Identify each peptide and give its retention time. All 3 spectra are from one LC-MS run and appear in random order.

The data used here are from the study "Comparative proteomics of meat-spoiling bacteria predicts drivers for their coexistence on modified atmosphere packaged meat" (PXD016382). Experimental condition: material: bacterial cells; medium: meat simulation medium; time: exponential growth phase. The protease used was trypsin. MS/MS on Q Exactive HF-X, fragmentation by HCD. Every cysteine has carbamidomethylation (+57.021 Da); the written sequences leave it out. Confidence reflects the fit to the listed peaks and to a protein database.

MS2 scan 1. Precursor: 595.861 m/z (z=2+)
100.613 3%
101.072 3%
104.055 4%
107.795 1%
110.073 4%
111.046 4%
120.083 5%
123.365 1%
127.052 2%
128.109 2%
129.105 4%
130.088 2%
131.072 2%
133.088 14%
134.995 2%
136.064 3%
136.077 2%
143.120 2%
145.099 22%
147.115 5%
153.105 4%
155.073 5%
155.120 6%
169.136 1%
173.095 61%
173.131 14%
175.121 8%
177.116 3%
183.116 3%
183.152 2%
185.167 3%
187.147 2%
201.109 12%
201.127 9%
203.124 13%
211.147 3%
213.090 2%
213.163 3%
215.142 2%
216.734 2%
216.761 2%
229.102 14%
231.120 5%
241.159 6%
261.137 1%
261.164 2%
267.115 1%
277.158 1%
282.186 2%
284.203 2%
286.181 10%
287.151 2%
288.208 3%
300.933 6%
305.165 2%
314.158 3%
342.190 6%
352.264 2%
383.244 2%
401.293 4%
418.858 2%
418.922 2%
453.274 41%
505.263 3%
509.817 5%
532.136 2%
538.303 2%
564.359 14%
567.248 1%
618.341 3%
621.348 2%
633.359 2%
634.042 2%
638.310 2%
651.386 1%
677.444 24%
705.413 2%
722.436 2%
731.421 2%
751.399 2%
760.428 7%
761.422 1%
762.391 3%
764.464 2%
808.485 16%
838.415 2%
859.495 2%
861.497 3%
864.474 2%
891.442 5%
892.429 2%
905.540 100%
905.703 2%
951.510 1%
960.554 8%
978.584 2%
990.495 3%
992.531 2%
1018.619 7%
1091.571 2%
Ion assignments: {"104.055": "imm. M", "136.077": "imm. Y", "145.099": "a_2", "173.095": "b_2", "175.121": "y_1", "183.152": "internal LP-CO", "201.109": "internal PM-CO", "211.147": "internal LP", "229.102": "internal PM", "277.158": "internal LY", "282.186": "internal ALP", "286.181": "b_3", "288.208": "y_2", "342.190": "internal LPM", "401.293": "y_3", "453.274": "y_7++", "509.817": "y_8++", "564.359": "y_4", "618.341": "internal PMLYI", "677.444": "y_5", "808.485": "y_6", "905.540": "y_7", "1018.619": "y_8"}
Proposed sequence: TALPMLYILR (0.99)
Eluted at 62.7 min

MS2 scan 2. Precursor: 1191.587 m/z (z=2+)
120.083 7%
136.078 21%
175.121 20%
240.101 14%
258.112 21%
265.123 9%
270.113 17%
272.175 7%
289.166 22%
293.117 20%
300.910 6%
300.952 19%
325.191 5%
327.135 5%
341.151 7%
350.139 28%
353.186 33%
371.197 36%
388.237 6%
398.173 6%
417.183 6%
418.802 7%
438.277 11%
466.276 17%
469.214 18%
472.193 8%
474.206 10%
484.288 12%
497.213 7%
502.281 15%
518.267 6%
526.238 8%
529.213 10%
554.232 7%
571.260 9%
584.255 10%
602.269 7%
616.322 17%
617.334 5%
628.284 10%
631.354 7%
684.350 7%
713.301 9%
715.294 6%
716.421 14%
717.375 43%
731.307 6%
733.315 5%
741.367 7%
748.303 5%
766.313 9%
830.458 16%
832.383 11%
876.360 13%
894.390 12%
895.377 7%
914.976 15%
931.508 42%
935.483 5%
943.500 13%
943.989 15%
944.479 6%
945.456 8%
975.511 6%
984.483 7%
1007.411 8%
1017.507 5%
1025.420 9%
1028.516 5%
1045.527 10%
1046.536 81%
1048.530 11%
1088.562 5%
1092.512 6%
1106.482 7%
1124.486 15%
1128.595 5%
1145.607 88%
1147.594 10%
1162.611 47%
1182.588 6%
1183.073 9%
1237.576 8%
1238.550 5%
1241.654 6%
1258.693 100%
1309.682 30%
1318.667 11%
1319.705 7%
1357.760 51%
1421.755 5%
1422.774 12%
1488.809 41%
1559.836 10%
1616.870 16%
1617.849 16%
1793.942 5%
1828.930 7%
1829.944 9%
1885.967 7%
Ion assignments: {"120.083": "imm. F", "136.078": "imm. Y", "175.121": "y_1", "265.123": "a_2", "270.113": "internal GPN(+0.98)", "289.166": "y_2", "293.117": "b_2", "327.135": "internal GPN(+0.98)G", "341.151": "internal PN(+0.98)GA", "350.139": "b_3", "388.237": "y_3", "417.183": "internal FGPN(+0.98)", "469.214": "a_4", "472.193": "internal PN(+0.98)GAM", "497.213": "b_4", "502.281": "y_4", "526.238": "a_5", "554.232": "b_5", "571.260": "internal PN(+0.98)GAMV", "616.322": "y_5", "717.375": "y_6", "748.303": "b_7-H2O", "766.313": "b_7", "830.458": "y_7", "876.360": "b_9-H2O", "914.976": "y_17++", "931.508": "y_8", "1007.411": "b_10-H2O", "1025.420": "b_10", "1028.516": "y_9-H2O", "1045.527": "y_20++", "1046.536": "y_9", "1106.482": "b_11-H2O", "1124.486": "b_11", "1145.607": "y_10", "1182.588": "prec-H2O++", "1183.073": "prec-NH3++", "1237.576": "b_12", "1241.654": "y_11-NH3", "1258.693": "y_11", "1357.760": "y_12", "1488.809": "y_13", "1559.836": "y_14", "1616.870": "y_15", "1828.930": "y_17", "1829.944": "y_17 M+1", "1885.967": "y_18"}
Proposed sequence: YEGFGPN(+0.98)GAMVIVDTLTNNVNR (0.98)
Eluted at 65.8 min

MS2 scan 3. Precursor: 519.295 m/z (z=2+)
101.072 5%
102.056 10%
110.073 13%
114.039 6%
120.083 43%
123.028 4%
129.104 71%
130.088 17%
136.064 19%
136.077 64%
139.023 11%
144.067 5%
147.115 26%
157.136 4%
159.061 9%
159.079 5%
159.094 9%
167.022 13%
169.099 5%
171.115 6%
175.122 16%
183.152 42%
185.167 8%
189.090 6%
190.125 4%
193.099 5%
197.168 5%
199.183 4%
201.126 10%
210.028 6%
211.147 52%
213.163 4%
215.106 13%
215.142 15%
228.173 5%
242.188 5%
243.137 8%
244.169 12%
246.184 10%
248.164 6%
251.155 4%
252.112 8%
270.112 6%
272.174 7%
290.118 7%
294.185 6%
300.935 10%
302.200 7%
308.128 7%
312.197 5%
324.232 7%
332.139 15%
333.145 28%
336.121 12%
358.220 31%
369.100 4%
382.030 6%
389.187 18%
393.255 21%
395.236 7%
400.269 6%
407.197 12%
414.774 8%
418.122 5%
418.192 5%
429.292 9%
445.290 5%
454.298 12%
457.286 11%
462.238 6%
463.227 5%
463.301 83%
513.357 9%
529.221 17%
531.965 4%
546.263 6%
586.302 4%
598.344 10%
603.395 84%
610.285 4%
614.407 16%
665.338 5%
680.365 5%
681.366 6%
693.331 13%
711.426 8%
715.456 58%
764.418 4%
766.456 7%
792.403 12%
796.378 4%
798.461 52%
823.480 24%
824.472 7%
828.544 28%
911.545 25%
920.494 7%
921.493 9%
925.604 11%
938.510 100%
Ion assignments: {"120.083": "imm. F", "129.104": "y_1-H2O", "130.088": "y_1-NH3", "136.077": "imm. Y", "147.115": "y_1", "215.106": "b_2", "228.173": "y_2-H2O", "246.184": "y_2", "302.200": "y_5++", "336.121": "internal N(+0.98)GY", "358.220": "internal PLF", "393.255": "y_3", "457.286": "internal PLFV", "603.395": "y_5", "766.456": "y_6", "792.403": "b_7", "823.480": "y_7", "938.510": "y_8"}
Proposed sequence: VN(+0.98)GYPLFVK (0.99)
Eluted at 50.2 min